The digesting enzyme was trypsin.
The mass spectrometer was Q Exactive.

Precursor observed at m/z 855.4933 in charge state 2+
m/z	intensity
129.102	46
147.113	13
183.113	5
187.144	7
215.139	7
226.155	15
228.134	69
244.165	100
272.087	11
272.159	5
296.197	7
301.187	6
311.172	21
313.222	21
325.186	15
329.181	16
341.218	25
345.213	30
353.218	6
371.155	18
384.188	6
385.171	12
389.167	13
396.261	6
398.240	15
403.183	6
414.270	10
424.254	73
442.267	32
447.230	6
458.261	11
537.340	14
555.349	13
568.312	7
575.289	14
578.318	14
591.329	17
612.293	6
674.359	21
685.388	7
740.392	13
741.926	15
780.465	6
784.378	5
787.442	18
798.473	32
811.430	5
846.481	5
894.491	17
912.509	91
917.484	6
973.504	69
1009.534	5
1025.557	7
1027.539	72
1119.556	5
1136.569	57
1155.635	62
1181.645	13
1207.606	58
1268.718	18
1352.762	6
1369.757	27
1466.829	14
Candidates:
#1 AGVITLKDPTNALATPK: 0.99
Modifications: none; Calculated mass: 1708.9723 Da; Precursor error: -0.2 ppm; Backbone bonds with an ion: 10 of 16; Order taken from the database: A1-V3, P9-A12, L13-A14
Labelled peaks: 129.10 (y1-H2O), 147.11 (y1), 187.14 (IT-CO internal), 215.14 (IT internal), 226.16 (y2-H2O), 228.13 (b3), 244.17 (y2), 313.22 (a4), 341.22 (b4), 345.21 (y3), 384.19 (PTNA internal), 398.24 (y4-H2O), 414.27 (a5), 424.25 (b5-H2O), 442.27 (b5), 458.26 (TLKD internal), 537.34 (b6-H2O), 555.35 (b6), 568.31 (PTNALA internal), 578.32 (y11^2), 591.33 (b12^2), 685.39 (y13^2), 741.93 (y14^2), 780.47 (b8-H2O), 798.47 (b8), 846.48 (precursor-H2O^2), 912.51 (y9), 1009.53 (y10-H2O), 1027.54 (y10), 1155.64 (y11), 1181.65 (b12), 1268.72 (y12), 1369.76 (y13), 1466.83 (b15)